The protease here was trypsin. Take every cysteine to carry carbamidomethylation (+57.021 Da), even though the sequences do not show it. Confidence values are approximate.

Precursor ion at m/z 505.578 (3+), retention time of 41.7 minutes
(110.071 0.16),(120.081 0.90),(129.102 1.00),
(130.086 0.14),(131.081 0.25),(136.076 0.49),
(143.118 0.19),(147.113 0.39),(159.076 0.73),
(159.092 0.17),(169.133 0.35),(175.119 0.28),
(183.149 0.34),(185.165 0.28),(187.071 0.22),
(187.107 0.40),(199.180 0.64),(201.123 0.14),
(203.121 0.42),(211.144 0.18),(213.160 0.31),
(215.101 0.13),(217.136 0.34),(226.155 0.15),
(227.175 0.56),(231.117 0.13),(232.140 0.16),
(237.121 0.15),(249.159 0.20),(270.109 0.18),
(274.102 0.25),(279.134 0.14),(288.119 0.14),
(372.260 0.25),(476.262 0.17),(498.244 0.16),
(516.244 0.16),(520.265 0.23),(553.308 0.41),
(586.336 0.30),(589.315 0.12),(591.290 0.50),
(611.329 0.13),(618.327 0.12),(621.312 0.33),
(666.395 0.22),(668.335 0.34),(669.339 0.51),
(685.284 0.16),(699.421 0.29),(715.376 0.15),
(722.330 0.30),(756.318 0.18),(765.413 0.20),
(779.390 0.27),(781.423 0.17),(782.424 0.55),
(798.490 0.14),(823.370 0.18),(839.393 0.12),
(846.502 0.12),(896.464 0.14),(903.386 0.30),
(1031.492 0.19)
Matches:
* TGDPIKFAFDM(+15.99)EK - 0.99
PTMs: oxidation on M11; Calculated mass: 1513.7123 Da; Bonds covered: 7 of 12; Measured neutral mass: 1513.712 Da; Residues whose order the peaks leave open: T1-G2, P4-I5, F9-E12
Explained peaks:
y1 147.113
y5 685.284
y6 756.318
y7 903.386
y8 1031.492
y8++ 516.244
y10++ 621.312
b2 159.076
b3 274.102
y1-H2O 129.102
y1-NH3 130.086
y7-CH4SO 839.393
y10-CH4SO++ 589.315
a2 131.081
internal-GDP 270.109
imm(F) 120.081